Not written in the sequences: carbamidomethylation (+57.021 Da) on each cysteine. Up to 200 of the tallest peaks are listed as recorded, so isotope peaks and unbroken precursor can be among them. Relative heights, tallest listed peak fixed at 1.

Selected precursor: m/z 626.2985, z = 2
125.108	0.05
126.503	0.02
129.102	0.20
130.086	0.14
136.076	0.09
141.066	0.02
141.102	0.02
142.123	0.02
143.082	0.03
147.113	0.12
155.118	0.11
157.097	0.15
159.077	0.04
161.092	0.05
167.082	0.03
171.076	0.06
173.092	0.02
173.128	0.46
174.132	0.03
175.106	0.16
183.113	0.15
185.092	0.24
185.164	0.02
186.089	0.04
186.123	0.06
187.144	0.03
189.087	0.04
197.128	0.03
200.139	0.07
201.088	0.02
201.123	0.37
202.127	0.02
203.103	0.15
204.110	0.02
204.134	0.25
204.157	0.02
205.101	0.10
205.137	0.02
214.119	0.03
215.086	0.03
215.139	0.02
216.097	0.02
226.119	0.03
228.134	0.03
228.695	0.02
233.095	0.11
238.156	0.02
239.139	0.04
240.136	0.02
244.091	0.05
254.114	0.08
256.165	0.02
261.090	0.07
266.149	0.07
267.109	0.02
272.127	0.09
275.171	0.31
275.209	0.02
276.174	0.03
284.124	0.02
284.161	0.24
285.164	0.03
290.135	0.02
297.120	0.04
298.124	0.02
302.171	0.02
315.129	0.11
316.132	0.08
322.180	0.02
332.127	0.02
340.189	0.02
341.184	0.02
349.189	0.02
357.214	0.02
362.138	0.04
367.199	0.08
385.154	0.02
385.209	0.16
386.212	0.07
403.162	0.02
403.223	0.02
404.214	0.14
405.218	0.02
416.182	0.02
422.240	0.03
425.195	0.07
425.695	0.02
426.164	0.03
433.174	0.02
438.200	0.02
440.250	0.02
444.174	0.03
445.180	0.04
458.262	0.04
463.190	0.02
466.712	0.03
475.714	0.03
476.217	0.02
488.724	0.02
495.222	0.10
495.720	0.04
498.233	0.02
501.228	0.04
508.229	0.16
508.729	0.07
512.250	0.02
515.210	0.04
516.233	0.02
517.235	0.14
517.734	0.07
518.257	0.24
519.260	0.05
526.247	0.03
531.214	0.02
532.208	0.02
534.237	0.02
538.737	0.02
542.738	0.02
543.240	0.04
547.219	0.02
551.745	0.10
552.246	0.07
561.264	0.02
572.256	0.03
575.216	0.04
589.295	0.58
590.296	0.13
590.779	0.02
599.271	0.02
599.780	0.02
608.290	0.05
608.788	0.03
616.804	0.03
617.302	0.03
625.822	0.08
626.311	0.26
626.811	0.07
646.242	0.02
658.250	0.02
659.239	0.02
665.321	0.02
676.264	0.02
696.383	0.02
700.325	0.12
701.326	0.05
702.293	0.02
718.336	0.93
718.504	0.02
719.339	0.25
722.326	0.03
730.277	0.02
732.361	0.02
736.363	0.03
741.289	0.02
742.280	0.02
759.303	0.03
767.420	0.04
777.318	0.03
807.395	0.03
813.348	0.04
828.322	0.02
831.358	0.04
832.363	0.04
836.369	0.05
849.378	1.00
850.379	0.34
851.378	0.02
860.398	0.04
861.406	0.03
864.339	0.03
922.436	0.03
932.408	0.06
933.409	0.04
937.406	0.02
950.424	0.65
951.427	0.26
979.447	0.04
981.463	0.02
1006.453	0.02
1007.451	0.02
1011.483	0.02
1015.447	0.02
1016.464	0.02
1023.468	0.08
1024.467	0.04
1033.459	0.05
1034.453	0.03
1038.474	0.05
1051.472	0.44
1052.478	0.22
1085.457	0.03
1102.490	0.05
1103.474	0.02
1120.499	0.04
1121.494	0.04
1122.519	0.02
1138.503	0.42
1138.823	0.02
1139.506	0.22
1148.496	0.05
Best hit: LSTTMEANEAGK [99%]
Molecular formula: C50H86N14O21S
Intensity explained: 70%
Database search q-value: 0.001
Neutral mass: 1250.582 Da
Order not shown by the fragments: none
Peak identities: 849.378 = y8, 718.336 = y7, 950.424 = y9, 589.295 = y6, 173.128 = a2, 1051.472 = y10, 1138.503 = y11, 201.123 = b2, 850.379 = y8 13C, 275.171 = y3, 951.427 = y9 13C, 719.339 = y7 13C, 204.134 = y2, 518.257 = y5, 185.092 = internal TT-H2O, 284.161 = b3-H2O, 1139.506 = y11 13C, 1052.478 = y10 13C, 129.102 = y1-H2O, 175.106 = internal TT-CO, 385.209 = b4-H2O, 203.103 = internal TT, 183.113 = b2-H2O, 404.214 = y4, 517.235 = y10-H2O++, 130.086 = y1-NH3, 590.296 = y6 13C, 700.325 = y7-H2O, 147.113 = y1, 233.095 = internal TM, 315.129 = internal EAN, 205.101 = internal TM-CO, 386.212 = b4-H2O 13C, 425.195 = y8++, 517.734 = y10-H2O++ 13C, 261.090 = internal ME, 186.123 = y2-H2O, 171.076 = internal ST-H2O, 932.408 = y9-H2O, 244.091 = internal NE, 701.326 = y7-H2O 13C, 1033.459 = y10-H2O, 161.092 = internal ST-CO, 519.260 = y5 13C, 933.409 = y9-H2O 13C, 1120.499 = y11-H2O, 501.228 = y5-NH3, 1121.494 = y11-H2O 13C, 297.120 = internal EAN-H2O, 832.363 = b8-NH3 13C, 186.089 = internal AN, 831.358 = b8-NH3, 362.138 = internal TME, 189.087 = internal ST, 444.174 = internal EANE, 174.132 = a2 13C, 285.164 = b3-H2O 13C, 466.712 = y9-H2O++, 475.714 = y9++, 276.174 = y3 13C, 215.086 = internal TM-H2O, 332.127 = internal MEA, 405.218 = y4 13C, 403.223 = b4, 205.137 = y2 13C, 290.135 = internal STT, 425.695 = y8++ 13C, 202.127 = b2 13C, 433.174 = internal TMEA, 302.171 = b3, 851.378 = y8 13C2, 476.217 = y9++ 13C, 416.182 = y8-H2O++, 216.097 = internal NE-CO, 201.088 = internal EA, 173.092 = internal EA-CO

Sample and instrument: Proteins were proteolysed with trypsin. Acquisition details: instrument Q Exactive HF, fragmentation HCD.